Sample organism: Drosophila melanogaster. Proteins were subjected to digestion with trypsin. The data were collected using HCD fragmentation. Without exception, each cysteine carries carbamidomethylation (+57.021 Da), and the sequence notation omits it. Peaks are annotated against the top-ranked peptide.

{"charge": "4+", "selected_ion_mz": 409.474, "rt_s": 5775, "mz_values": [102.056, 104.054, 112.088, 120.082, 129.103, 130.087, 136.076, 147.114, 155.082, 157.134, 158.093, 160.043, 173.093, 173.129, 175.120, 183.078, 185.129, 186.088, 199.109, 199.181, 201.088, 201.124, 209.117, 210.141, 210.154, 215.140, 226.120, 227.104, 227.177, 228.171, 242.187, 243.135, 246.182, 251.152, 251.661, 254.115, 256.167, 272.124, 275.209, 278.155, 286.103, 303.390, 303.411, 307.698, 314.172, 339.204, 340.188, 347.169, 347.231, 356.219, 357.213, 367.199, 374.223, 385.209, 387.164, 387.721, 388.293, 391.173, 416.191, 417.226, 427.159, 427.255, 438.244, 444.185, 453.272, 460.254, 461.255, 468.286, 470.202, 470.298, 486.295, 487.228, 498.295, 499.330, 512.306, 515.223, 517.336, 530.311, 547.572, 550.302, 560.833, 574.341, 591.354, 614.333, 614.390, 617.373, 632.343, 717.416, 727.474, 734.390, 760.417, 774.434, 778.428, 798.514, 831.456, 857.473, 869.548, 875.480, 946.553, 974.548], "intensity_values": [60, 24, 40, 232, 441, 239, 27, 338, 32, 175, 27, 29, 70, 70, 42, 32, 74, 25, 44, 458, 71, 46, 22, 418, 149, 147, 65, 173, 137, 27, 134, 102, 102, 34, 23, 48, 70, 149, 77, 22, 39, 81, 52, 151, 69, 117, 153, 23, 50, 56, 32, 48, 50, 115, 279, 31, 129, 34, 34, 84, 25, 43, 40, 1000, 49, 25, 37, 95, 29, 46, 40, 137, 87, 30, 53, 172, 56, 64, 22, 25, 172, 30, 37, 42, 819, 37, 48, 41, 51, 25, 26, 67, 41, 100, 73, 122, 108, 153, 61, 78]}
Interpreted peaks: R-NH3 immonium = 112.088, F immonium = 120.082, y1-H2O+ = 129.103, y1-NH3+ = 130.087, Y immonium = 136.076, y1+ = 147.114, int GAP = 226.120, y2-H2O+ = 228.171, y2+ = 246.182, y3+ = 347.231, y9+++ = 374.223, b3+ = 387.164, a4+ = 416.191, int PYR = 417.226, b4-NH3+ = 427.159, b4+ = 444.185, a5+ = 487.228, y8++ = 512.306, b5+ = 515.223, int PYRI = 530.311, y9++ = 560.833, y5+ = 591.354, int PYRIPF = 774.434
Leading candidate: RDDGAPYRIPFTVK (0.99)
Explained intensity: 36%
Protein: Alpha-galactosidase (CT24026, Q7K127)
Protein positions: 356-369
Organism: Drosophila melanogaster
Precursor neutral mass: 1633.867 Da
Order taken from the database: R1-D3, Y7-I9, P10-F11
Probable second peptide in the scan: LLEAAIPELKK/3 at m/z 408.93, with b2+ = 227.177, y2+ = 275.209, b3+ = 356.219, y3+ = 388.293, b4+ = 427.255, b5+ = 498.295, y4+ = 517.336, y5+ = 614.390, y6+ = 727.474, y7+ = 798.514, y8+ = 869.548